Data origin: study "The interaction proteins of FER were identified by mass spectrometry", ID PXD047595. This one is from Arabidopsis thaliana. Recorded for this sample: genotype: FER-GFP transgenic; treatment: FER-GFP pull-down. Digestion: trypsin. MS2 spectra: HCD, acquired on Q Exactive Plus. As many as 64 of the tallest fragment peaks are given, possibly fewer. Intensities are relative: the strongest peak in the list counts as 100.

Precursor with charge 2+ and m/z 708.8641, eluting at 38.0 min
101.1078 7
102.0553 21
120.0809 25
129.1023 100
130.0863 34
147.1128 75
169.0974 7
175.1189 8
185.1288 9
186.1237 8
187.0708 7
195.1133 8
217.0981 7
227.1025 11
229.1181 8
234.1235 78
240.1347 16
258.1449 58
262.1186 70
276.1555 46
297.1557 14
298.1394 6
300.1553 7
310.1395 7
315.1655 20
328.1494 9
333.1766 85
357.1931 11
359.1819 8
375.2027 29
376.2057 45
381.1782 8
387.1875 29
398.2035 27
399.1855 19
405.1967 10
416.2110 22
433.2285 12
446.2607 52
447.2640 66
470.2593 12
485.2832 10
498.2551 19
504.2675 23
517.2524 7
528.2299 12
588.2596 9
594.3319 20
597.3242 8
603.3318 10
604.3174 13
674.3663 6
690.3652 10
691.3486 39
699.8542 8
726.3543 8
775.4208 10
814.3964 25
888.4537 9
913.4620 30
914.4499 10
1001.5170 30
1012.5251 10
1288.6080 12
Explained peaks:
* 101.1078 = a1
* 102.0553 = E immonium
* 129.1023 = y1-H2O
* 130.0863 = y1-NH3
* 147.1128 = y1
* 169.0974 = b2-NH3
* 186.1237 = b2
* 258.1449 = y2-H2O
* 276.1555 = y2
* 297.1557 = b3-H2O
* 298.1394 = b3-NH3
* 310.1395 = ETP-H2O internal
* 315.1655 = b3
* 328.1494 = ETP internal
* 387.1875 = y3-H2O
* 398.2035 = b4-H2O
* 399.1855 = b4-NH3
* 405.1967 = y3
* 416.2110 = b4
* 498.2551 = b10-NH3^2+
* 504.2675 = y4
* 597.3242 = PETAVV internal
* 603.3318 = y5
* 674.3663 = y6
* 699.8542 = p-H2O^2+
* 775.4208 = y7
* 814.3964 = b8
* 913.4620 = b9
* 1001.5170 = y9
* 1012.5251 = b10
* 1288.6080 = y12
Assignment: KGETPETAVVEEK (0.99)
Mods: none
Theoretical neutral mass: 1415.7144 Da
Precursor error: -0.5 ppm
Backbone bonds with an ion: 11 of 12
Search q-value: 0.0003
Protein match: Plasma membrane-associated cation-binding protein 1 (PCAP1, Q96262)
Position in protein: 174-186
Species: Arabidopsis thaliana